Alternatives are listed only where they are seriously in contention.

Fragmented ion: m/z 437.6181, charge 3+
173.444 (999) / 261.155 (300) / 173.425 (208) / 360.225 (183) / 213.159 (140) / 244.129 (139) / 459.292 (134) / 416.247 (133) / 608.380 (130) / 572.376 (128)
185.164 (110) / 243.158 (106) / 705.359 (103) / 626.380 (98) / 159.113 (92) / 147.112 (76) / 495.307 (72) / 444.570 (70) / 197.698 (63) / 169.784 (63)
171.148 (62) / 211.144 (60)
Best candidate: SVKTPIILVVNK
Confidence: firm
Other contenders: nothing close
Modifications: none
Molecular formula: C61H111N15O16
Cleavages seen: 7 of 11
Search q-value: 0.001
Source protein: GTPase Era (era, Q182C3)
Position in protein: 110-121
Organism: Clostridioides difficile
Identified fragments:
173.444 (999) [?] / 261.155 (300) [y2] / 173.425 (208) [?] / 360.225 (183) [y3] / 213.159 (140) [internal LV] / 244.129 (139) [y2-17] / 459.292 (134) [y4] / 416.247 (133) [b4] / 608.380 (130) [b6-18] / 572.376 (128) [y5]
185.164 (110) [internal LV-28] / 243.158 (106) [?] / 705.359 (103) [?] / 626.380 (98) [b6] / 159.113 (92) [a2] / 147.112 (76) [y1] / 495.307 (72) [?] / 444.570 (70) [?] / 197.698 (63) [?] / 169.784 (63) [?]
171.148 (62) [?] / 211.144 (60) [internal PI]

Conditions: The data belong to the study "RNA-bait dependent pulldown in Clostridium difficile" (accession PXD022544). Material from Clostridioides difficile 630 was analysed. Sample conditions: strain: 630; material: cell lysate; extract: RNA-bait pull-down eluate (streptavidin beads). The peptides come from proteins digested with trypsin. Tandem mass spectra were obtained on Orbitrap Fusion by means of HCD fragmentation.